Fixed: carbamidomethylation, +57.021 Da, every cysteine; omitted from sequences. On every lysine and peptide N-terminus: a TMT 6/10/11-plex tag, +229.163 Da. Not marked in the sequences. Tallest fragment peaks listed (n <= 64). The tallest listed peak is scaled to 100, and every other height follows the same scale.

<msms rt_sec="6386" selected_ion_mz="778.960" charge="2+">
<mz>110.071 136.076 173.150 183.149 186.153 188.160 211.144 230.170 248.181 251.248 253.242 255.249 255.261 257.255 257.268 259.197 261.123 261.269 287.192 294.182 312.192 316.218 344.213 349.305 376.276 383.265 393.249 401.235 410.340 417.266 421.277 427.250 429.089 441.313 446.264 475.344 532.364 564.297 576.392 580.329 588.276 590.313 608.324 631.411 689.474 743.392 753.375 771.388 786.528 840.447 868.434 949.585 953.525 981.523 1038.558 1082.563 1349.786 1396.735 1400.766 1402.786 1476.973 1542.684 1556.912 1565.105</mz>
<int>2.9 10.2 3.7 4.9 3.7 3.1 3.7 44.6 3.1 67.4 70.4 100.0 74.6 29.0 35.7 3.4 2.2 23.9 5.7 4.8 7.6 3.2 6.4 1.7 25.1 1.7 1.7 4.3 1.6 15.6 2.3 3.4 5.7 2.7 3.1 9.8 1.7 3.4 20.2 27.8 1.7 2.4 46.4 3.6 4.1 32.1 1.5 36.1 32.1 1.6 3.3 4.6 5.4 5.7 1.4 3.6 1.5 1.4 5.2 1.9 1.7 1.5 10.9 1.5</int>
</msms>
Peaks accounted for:
| m/z | ion |
|---|---|
| 136.076 | imm(Y) |
| 230.170 | whole tag |
| 259.197 | a1 |
| 287.192 | b1 |
| 294.182 | int. PIT-H2O |
| 312.192 | int. PIT |
| 316.218 | a2 |
| 344.213 | b2 |
| 376.276 | y1 |
| 417.266 | a3 |
| 427.250 | b3-H2O |
| 475.344 | y2 |
| 576.392 | y3 |
| 580.329 | a4 |
| 590.313 | b4-H2O |
| 608.324 | b4 |
| 689.474 | y4 |
| 743.392 | a5 |
| 753.375 | b5-H2O |
| 771.388 | b5 |
| 786.528 | y5 |
| 840.447 | a6 |
| 868.434 | b6 |
| 949.585 | y6 |
| 953.525 | a7 |
| 981.523 | b7 |
| 1082.563 | b8 |
| 1556.912 | parent |
Peptide: GGTYYPITVK
Confidence in the match: very high
Chemical formula: C68[13C]8H119N13[15N]2O19
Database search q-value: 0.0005
Protein match: Methylcrotonoyl-CoA carboxylase beta chain, mitochondrial (A0A3Q2CWN8)
Residues: 143-152
Precursor neutral mass: 1555.905 Da
Order taken from the database: T3-Y4

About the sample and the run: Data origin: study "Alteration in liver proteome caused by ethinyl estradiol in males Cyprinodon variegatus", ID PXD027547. The sample was prepared from Cyprinodon variegatus. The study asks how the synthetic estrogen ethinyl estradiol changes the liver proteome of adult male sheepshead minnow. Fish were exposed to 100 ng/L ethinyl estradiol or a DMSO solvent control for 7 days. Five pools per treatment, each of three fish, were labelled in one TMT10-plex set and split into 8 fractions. Conditions of this sample: run type: fraction series; material: liver; sex: male; TMT mix: 5 ethinyl estradiol 100 ng/L pools and 5 solvent control (DMSO) pools; time: 7 days exposure. The proteins underwent trypsin digestion. Tandem mass spectra were obtained on LTQ Orbitrap Elite.